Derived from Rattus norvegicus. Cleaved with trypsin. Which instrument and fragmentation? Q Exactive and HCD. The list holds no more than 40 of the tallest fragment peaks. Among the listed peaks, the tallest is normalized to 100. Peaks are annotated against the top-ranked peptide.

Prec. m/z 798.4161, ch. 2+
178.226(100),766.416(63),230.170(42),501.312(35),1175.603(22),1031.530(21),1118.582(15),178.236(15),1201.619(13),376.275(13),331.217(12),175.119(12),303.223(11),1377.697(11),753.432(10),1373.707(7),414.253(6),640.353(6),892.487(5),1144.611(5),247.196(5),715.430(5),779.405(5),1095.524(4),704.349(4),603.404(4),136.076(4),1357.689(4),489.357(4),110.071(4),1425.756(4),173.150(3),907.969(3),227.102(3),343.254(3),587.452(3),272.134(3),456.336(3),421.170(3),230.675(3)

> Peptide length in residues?
11 residues.

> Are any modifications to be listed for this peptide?
Yes. Modification(s): a TMT 6/10/11-plex tag on the N-terminus and oxidation on M2.

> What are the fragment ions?
ion	m/z
Y immonium	136.076
y1	175.119
cleaved tag	230.170
y2-NH3	272.134
a1	303.223
b1	331.217
b2-CH4SO	414.253
y4	501.312
b4-CH4SO	640.353
b4	704.349
b5-CH4SO	753.432
parent-CH4SO++	766.416
y6	779.405
y7	892.487
b7-CH4SO	1031.530
b7	1095.524
y9	1118.582
b8-CH4SO	1144.611
y10-CH4SO	1201.619

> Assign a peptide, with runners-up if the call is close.
[TMT6plex]-TM[Oxidation]PELYDLVNR
ID confidence: 99%
Could also be: -

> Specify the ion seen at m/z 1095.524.
At m/z 1095.524: b7, corresponding to the first 7 residues (TMPELYD), charge 1+.

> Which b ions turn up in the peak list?
b1, b4 and b7.

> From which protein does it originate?
Tissue alpha-L-fucosidase (Fuca1, P17164), residues 207 to 217.